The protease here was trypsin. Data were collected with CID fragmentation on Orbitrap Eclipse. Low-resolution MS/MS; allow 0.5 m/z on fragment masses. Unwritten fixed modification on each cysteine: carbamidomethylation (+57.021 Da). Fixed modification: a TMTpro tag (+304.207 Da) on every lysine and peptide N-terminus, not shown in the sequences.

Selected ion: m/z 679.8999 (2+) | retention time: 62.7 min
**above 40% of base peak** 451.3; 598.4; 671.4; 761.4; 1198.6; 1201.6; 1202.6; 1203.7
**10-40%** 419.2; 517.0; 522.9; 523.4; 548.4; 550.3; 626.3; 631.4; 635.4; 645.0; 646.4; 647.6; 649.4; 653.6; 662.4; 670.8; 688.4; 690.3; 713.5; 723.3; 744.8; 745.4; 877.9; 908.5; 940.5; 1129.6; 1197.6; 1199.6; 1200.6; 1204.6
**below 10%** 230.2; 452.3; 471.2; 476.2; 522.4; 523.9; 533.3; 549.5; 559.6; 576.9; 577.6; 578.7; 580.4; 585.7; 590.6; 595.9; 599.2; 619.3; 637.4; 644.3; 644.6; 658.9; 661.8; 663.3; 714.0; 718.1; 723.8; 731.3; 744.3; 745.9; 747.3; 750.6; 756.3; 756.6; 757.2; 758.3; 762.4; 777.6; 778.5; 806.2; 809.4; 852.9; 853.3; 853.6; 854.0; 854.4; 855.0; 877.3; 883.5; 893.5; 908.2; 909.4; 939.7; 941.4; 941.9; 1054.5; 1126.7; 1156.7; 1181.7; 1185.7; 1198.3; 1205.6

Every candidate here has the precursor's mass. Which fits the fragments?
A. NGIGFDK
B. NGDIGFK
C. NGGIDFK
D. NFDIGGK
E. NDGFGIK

C. Matching the b and y ions to the spectrum gives 9 for A, 9 for B, 12 for C, 5 for D and 5 for E.

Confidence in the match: 0.99
Ion assignments:
  419.2 b1
  451.3 y1
  452.3 y1 13C
  476.2 b2
  533.3 b3
  580.4 y2-H2O
  598.4 y2
  599.2 y2 13C
  646.4 b4
  671.4 precursor-H2O++
  713.5 y3
  761.4 b5
  762.4 b5 13C
  883.5 y5
  908.5 b6
  909.4 b6 13C
  940.5 y6
  941.4 y6 13C